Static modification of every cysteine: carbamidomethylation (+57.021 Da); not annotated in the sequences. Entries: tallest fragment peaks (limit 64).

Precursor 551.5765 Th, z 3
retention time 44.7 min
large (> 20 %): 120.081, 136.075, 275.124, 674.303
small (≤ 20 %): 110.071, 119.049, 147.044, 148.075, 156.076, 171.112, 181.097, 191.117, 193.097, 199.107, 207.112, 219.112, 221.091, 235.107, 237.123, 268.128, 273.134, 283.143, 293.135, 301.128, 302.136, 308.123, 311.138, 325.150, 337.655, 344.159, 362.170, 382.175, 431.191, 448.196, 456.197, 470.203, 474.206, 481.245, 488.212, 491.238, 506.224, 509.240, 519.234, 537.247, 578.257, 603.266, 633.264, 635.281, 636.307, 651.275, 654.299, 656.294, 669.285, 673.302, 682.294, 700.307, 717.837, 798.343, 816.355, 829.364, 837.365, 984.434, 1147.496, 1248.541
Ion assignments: 110.071 Imm-H, 120.081 Imm-F, 136.075 Imm-Y, 156.076 y1, 171.112 int(PT-CO), 181.097 int(PT-H2O), 191.117 int(AF-CO), 193.097 a2, 199.107 int(PT), 207.112 int(YA-CO), 219.112 int(AF), 221.091 b2, 235.107 int(YA), 273.134 int(YH-CO), 275.124 y2-H2O, 283.143 int(YF-CO), 293.135 y2, 301.128 int(YH), 302.136 y4^2+, 308.123 b3, 311.138 int(YF), 337.655 y5^2+, 344.159 int(PTY-H2O), 362.170 int(PTY), 382.175 int(FYA), 448.196 int(FYH), 456.197 y3, 488.212 b5-H2O, 506.224 b5, 509.240 int(PTYF), 519.234 int(AFYH), 603.266 y4, 651.275 b6-H2O, 669.285 b6, 673.302 y10^2+, 674.303 y5, 798.343 b7-H2O, 816.355 b7, 837.365 y6, 984.434 y7, 1147.496 y8, 1248.541 y9
Best match: YGSPTYFYAFYHH
Chance of being right: 99%
Elemental formula: C83H97N17O20; Calculated mass: 1651.7096 Da; Intensity explained: 88%; Bond coverage: 11 of 12; Stretches of unproven order: Y1-G2

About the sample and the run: Organism(s): Homo sapiens. Spectra were acquired by HCD fragmentation.